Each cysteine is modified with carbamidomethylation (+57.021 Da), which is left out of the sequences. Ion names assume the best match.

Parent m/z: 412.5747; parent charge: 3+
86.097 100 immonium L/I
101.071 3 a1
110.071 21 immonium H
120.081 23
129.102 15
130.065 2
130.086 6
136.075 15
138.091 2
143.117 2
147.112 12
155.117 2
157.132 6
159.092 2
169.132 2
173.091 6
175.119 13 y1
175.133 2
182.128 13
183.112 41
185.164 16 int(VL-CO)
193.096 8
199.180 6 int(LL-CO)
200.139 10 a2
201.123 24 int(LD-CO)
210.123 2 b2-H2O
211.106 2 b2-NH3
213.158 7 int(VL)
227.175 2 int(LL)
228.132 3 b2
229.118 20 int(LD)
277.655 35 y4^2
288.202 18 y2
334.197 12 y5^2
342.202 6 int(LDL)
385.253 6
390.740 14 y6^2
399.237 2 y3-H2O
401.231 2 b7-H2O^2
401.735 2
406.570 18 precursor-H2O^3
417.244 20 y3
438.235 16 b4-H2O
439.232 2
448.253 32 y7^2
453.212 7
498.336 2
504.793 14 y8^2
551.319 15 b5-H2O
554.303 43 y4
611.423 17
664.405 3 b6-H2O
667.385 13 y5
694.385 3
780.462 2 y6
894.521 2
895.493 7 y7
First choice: QVLDLLHEIR, confident
Mods: none | Theoretical neutral mass: 1234.7034 Da | Error: -0.9 ppm | Matched intensity: 72% | Protein: Nucleoporin Nup159/Nup146 N-terminal domain-containing protein (100122342, A0A7M7G792) | Location: 113-122 | Organism: Nasonia vitripennis | Order not shown by the fragments: Q1-V2

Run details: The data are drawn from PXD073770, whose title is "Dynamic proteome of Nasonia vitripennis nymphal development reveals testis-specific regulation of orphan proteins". The sample under study is from Nasonia vitripennis. The proteins had been digested by trypsin. Acquired on Q Exactive HF.